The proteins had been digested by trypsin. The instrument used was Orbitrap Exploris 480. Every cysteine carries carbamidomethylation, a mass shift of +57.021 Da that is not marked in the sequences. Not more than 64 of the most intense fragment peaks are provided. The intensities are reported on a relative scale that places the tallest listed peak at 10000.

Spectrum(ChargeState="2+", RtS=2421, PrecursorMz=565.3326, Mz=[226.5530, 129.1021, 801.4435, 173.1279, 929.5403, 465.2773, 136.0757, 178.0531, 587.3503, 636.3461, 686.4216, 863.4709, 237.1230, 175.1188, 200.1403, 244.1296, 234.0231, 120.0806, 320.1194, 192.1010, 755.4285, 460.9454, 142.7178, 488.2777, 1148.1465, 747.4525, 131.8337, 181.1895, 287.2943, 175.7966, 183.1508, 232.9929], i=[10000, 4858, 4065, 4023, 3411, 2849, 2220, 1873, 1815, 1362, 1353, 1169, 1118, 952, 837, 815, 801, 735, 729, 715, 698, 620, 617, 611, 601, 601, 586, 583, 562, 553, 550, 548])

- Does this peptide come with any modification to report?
  No modification to report.

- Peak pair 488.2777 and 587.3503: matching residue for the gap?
  The step is 99.0726; valine (V) has residue mass 99.0684 and matches it.

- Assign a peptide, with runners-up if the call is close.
  TVKDVVEAIR (very strong, 99%)

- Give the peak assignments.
  175.12 is y1, 488.28 is y4, 587.35 is y5, 686.42 is y6, 801.44 is y7, 929.54 is y8, 465.28 is y8 2+, 173.13 is a2